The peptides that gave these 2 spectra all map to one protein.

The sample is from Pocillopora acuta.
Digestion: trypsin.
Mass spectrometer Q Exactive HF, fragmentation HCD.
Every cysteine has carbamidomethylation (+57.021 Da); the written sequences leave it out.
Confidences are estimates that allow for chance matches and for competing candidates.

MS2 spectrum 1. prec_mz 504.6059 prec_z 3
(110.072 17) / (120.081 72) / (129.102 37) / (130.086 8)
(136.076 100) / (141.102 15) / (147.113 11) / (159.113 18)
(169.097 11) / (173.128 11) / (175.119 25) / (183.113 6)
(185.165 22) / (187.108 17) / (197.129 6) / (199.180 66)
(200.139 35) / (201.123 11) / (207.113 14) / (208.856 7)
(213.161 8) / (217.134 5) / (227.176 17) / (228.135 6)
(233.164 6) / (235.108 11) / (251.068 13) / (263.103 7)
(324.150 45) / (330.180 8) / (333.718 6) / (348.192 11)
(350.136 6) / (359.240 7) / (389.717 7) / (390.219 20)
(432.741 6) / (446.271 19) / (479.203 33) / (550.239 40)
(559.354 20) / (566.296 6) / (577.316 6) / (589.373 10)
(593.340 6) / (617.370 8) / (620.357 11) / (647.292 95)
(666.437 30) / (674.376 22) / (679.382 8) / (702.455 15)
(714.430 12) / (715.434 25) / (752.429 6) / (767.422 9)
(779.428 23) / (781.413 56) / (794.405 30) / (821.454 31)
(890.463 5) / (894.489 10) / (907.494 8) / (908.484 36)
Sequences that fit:
* LKLSFLYPASCGR, 0.98
Peak labels:
(110.072 17) <unassigned> / (120.081 72) <imm F> / (129.102 37) <unassigned> / (130.086 8) <unassigned>
(136.076 100) <imm Y> / (141.102 15) <unassigned> / (147.113 11) <unassigned> / (159.113 18) <unassigned>
(169.097 11) <unassigned> / (173.128 11) <unassigned> / (175.119 25) <y1> / (183.113 6) <unassigned>
(185.165 22) <unassigned> / (187.108 17) <unassigned> / (197.129 6) <unassigned> / (199.180 66) <unassigned>
(200.139 35) <unassigned> / (201.123 11) <unassigned> / (207.113 14) <unassigned> / (208.856 7) <unassigned>
(213.161 8) <unassigned> / (217.134 5) <unassigned> / (227.176 17) <unassigned> / (228.135 6) <unassigned>
(233.164 6) <unassigned> / (235.108 11) <unassigned> / (251.068 13) <unassigned> / (263.103 7) <unassigned>
(324.150 45) <y6^2+> / (330.180 8) <int LSF-H2O> / (333.718 6) <unassigned> / (348.192 11) <int LSF>
(350.136 6) <unassigned> / (359.240 7) <unassigned> / (389.717 7) <unassigned> / (390.219 20) <unassigned>
(432.741 6) <unassigned> / (446.271 19) <unassigned> / (479.203 33) <y4> / (550.239 40) <y5>
(559.354 20) <unassigned> / (566.296 6) <unassigned> / (577.316 6) <unassigned> / (589.373 10) <b5>
(593.340 6) <unassigned> / (617.370 8) <unassigned> / (620.357 11) <unassigned> / (647.292 95) <y6>
(666.437 30) <unassigned> / (674.376 22) <unassigned> / (679.382 8) <unassigned> / (702.455 15) <b6>
(714.430 12) <unassigned> / (715.434 25) <unassigned> / (752.429 6) <unassigned> / (767.422 9) <unassigned>
(779.428 23) <unassigned> / (781.413 56) <unassigned> / (794.405 30) <unassigned> / (821.454 31) <unassigned>
(890.463 5) <unassigned> / (894.489 10) <unassigned> / (907.494 8) <unassigned> / (908.484 36) <unassigned>

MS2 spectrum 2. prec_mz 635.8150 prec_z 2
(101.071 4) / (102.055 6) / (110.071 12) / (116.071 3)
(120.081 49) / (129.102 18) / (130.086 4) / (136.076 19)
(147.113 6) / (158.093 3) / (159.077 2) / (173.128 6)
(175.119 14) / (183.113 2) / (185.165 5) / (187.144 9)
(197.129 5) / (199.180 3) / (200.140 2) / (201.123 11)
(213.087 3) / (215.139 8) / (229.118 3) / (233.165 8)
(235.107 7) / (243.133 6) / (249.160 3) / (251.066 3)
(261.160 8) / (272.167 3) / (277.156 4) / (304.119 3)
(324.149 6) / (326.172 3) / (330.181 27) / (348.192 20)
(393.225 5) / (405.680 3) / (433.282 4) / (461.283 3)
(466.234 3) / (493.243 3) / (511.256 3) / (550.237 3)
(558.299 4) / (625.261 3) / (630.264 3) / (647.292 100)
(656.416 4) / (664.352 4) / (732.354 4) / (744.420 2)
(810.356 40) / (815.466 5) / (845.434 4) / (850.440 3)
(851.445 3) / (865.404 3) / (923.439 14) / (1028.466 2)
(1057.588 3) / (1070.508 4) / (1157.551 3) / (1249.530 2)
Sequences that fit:
* LSFLYPASCGR, 0.99
Peak labels:
(101.071 4) <unassigned> / (102.055 6) <unassigned> / (110.071 12) <unassigned> / (116.071 3) <unassigned>
(120.081 49) <imm F> / (129.102 18) <unassigned> / (130.086 4) <unassigned> / (136.076 19) <imm Y>
(147.113 6) <unassigned> / (158.093 3) <y1-NH3> / (159.077 2) <int AS> / (173.128 6) <a2>
(175.119 14) <y1> / (183.113 2) <b2-H2O> / (185.165 5) <unassigned> / (187.144 9) <unassigned>
(197.129 5) <unassigned> / (199.180 3) <unassigned> / (200.140 2) <unassigned> / (201.123 11) <b2>
(213.087 3) <unassigned> / (215.139 8) <unassigned> / (229.118 3) <unassigned> / (233.165 8) <int FL-CO>
(235.107 7) <int SF> / (243.133 6) <unassigned> / (249.160 3) <int LY-CO> / (251.066 3) <unassigned>
(261.160 8) <int FL> / (272.167 3) <unassigned> / (277.156 4) <int LY> / (304.119 3) <unassigned>
(324.149 6) <y6^2+> / (326.172 3) <unassigned> / (330.181 27) <b3-H2O> / (348.192 20) <b3>
(393.225 5) <unassigned> / (405.680 3) <y7^2+> / (433.282 4) <unassigned> / (461.283 3) <unassigned>
(466.234 3) <unassigned> / (493.243 3) <unassigned> / (511.256 3) <int SFLY> / (550.237 3) <y5>
(558.299 4) <unassigned> / (625.261 3) <unassigned> / (630.264 3) <y6-NH3> / (647.292 100) <y6>
(656.416 4) <unassigned> / (664.352 4) <unassigned> / (732.354 4) <unassigned> / (744.420 2) <unassigned>
(810.356 40) <y7> / (815.466 5) <unassigned> / (845.434 4) <unassigned> / (850.440 3) <unassigned>
(851.445 3) <unassigned> / (865.404 3) <unassigned> / (923.439 14) <y8> / (1028.466 2) <unassigned>
(1057.588 3) <unassigned> / (1070.508 4) <y9> / (1157.551 3) <unassigned> / (1249.530 2) <unassigned>

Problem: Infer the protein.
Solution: Thioredoxin domain-containing protein (pdam_00009060, A0A3M6T9B1, Pocillopora damicornis).

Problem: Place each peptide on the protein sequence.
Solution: LKLSFLYPASCGR (141-153), LSFLYPASCGR (143-153).

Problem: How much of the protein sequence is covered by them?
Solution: The coverage comes to 13 of 225 residues, or 6%.